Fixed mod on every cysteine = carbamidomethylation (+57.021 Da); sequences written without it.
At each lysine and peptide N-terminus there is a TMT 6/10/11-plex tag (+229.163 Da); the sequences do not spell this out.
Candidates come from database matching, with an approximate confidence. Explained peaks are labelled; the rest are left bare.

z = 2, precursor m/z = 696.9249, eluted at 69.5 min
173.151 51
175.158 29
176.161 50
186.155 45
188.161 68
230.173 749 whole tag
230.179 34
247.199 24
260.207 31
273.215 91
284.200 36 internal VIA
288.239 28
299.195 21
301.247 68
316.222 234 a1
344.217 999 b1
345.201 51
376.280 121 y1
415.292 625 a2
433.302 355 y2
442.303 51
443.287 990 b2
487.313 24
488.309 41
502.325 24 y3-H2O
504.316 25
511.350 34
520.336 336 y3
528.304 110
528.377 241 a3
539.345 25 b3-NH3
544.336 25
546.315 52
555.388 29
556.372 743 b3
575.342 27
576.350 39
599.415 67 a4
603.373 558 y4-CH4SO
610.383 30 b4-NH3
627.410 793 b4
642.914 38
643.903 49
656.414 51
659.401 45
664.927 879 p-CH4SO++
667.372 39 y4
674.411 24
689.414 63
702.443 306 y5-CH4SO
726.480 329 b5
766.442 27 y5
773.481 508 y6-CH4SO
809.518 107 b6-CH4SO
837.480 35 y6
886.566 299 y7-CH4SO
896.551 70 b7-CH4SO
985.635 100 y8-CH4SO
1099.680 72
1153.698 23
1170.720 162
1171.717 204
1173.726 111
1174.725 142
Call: NVIAVM(+15.99)SGK - confident
Mods: oxidation on M6; Precursor error: +10.1 ppm; Backbone bonds with an ion: 8 of 8; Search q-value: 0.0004; Protein match: Iron-sulfur cluster carrier protein (Dhaf_3049, B8G011); Protein positions: 37-45; Precursor neutral mass: 1391.835 Da; Stretches of unproven order: none

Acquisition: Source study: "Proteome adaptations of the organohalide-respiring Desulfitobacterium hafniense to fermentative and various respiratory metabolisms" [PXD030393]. The analysed material came from Desulfitobacterium hafniense DCB-2. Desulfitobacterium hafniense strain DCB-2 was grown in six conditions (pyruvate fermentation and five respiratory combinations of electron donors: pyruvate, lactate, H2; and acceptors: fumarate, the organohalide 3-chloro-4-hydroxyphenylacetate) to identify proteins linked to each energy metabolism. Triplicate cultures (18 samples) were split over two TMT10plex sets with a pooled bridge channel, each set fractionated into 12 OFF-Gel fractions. Protease: trypsin. Spectra were acquired by HCD fragmentation; the instrument was Orbitrap Fusion Lumos.